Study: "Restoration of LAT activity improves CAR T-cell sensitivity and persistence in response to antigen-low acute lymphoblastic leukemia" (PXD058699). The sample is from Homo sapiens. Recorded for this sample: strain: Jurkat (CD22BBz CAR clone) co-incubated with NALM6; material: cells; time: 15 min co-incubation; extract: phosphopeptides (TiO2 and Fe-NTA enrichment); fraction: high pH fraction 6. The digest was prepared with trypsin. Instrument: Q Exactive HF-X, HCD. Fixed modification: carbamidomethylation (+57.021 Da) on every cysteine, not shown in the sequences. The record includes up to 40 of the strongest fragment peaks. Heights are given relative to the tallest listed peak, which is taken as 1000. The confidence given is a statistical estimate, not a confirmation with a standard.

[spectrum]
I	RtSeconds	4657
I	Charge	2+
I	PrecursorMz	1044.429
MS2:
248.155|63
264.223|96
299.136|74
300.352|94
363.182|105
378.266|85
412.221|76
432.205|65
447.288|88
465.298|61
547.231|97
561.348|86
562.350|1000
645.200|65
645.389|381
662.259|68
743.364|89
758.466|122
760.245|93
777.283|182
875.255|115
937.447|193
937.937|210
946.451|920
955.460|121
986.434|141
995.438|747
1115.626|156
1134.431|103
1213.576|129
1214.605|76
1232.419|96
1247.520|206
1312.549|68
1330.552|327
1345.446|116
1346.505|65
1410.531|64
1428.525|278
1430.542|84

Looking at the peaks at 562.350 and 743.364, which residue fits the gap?
With a residue mass of 181.014, threonine (T) with phosphorylation matches the gap of 181.014.

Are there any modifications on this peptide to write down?
Yes. Mods: a SILAC label on K1, phosphorylation on S4, phosphorylation on T13 and a SILAC label on K18.

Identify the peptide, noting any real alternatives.
K(+4)DDS(ph)DDDGGGWIT(ph)PSNIK(+4) (prob. 99%)

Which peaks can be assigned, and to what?
y2 = 264.223; y3 = 378.266; y4 = 465.298; y5 = 562.350; y6 = 743.364; y11 = 1213.576; b2 = 248.155; b3 = 363.182; b5 = 645.200; b6 = 760.245; b7 = 875.255; b11 = 1232.419; y4-H2O = 447.288; y6-H3PO4 = 645.389; y7-H3PO4 = 758.466; y11-H3PO4 = 1115.626; b4-H3PO4 = 432.205; b5-H3PO4 = 547.231; b6-H3PO4 = 662.259; b7-H3PO4 = 777.283; b11-H3PO4 = 1134.431; b12-H3PO4 = 1247.520; b13-H3PO4 = 1428.525; p-H3PO4^2 = 995.438; int. PSN = 299.136; int. PSNI = 412.221

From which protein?
RNA-binding protein NOB1 (NOB1, Q9ULX3), residues 198 to 215.